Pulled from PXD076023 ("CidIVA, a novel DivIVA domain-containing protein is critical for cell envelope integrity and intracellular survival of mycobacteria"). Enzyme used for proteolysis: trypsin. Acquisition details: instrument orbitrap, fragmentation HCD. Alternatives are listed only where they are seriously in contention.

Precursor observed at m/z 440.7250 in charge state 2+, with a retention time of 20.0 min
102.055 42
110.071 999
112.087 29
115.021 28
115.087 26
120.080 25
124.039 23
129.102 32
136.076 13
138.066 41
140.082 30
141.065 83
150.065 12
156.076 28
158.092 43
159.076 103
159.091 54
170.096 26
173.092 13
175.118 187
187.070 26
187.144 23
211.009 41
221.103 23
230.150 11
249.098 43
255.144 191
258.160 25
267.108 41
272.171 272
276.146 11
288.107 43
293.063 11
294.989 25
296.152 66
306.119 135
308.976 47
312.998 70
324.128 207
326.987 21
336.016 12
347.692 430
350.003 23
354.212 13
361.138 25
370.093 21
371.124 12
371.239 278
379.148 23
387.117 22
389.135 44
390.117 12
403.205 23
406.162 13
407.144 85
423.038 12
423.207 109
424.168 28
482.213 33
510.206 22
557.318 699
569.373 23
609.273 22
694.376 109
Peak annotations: immonium E (102.06), immonium H (110.07), immonium R-NH3 (112.09), y1-NH3 (158.09), a2 (159.08), immonium W (159.09), y1 (175.12), b2 (187.07), EH-H2O internal (249.10), y2-NH3 (255.14), EH internal (267.11), y2 (272.17), b3-H2O (306.12), b3 (324.13), y5++ (347.69), y3-NH3 (354.21), y3 (371.24), y6-H2O++ (403.21), a4 (482.21), b4 (510.21), y4 (557.32), b5 (609.27), y5 (694.38)
Possible peptides:
1. GEHWVPR: 99%
Mods: none | Elemental formula: C40H57N13O10 | Theoretical neutral mass: 879.4351 Da | Mass error: +0.4 ppm | Explained intensity: 76% | Cleavages seen: 5 of 6 | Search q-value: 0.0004 | Precursor neutral mass: 879.435 Da | Order not shown by the fragments: G1-E2